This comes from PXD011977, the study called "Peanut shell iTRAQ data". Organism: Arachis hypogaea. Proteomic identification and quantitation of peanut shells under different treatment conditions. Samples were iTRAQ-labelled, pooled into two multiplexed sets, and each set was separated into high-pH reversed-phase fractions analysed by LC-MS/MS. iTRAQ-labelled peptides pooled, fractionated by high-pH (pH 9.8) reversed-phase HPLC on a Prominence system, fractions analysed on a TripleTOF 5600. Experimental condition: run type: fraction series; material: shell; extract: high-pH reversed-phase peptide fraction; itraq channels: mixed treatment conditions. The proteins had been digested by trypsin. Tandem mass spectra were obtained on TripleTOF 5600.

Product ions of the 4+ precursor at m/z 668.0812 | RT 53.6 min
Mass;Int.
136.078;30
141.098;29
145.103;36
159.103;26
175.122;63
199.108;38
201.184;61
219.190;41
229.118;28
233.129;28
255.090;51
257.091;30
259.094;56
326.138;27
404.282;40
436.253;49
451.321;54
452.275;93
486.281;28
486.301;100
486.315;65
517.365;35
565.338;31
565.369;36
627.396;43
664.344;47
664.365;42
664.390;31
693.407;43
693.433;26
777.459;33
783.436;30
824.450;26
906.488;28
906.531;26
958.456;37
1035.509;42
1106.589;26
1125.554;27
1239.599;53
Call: [iTRAQ8plex]-FLQMADDNPYVIPEMDPTLR
Est. probability: 90%
Modifications: an iTRAQ 8-plex tag on the N-terminus
Elemental formula: C112[13C]7H185N28[15N]O36S2
Calculated mass: 2668.3184 Da
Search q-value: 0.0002
From protein: 2-oxoglutarate dehydrogenase, mitochondrial (Ahy_A04g017206, A0A445DAA8)
Residues: 793-812
Taxon: Arachis hypogaea
Order not shown by the fragments: A5-D7, P9-I12, P13-D16, P17-L19
Peaks accounted for: 136.078 (imm Y), 175.122 (y1), 452.275 (b1), 486.301 (y4), 565.369 (b2), 693.433 (b3), 824.450 (b4), 958.456 (y8), 1125.554 (b7), 1239.599 (b8)